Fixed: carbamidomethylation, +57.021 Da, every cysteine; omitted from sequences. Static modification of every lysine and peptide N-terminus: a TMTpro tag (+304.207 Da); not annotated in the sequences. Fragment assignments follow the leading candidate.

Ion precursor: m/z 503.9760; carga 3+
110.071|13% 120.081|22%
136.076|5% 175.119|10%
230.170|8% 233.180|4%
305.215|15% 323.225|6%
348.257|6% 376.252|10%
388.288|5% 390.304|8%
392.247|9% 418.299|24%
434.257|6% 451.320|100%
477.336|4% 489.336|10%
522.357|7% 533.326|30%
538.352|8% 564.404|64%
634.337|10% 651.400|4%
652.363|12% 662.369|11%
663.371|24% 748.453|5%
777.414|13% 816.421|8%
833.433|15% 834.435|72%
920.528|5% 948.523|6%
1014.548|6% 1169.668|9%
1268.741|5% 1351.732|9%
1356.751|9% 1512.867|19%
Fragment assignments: [(451.320, "y1"), (564.404, "y2"), (533.326, "b2"), (418.299, "b1"), (305.215, "tag ion"), (833.433, "b5"), (662.369, "b3"), (390.304, "a1")]
Proposed peptide: IDENGLIK, 0.99
Mods: only the fixed ones
Formula: C55[13C]14H118N12[15N]4O20
Error: +0.2 ppm
Share of listed intensity explained: 43%
Backbone bonds with an ion: 6 of 7
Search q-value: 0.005
Source protein: Syntaxin binding protein 3 (Stxbp3, Q99PV2)
Organism: Rattus norvegicus

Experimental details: Taxonomy: Rattus norvegicus. Conditions of this sample: material: hippocampus; time: young adult (8 weeks old at start); tmt mix: ethanol gavage and water gavage rats; fraction: 2. Protein cleavage by trypsin. Instrument | Q Exactive HF.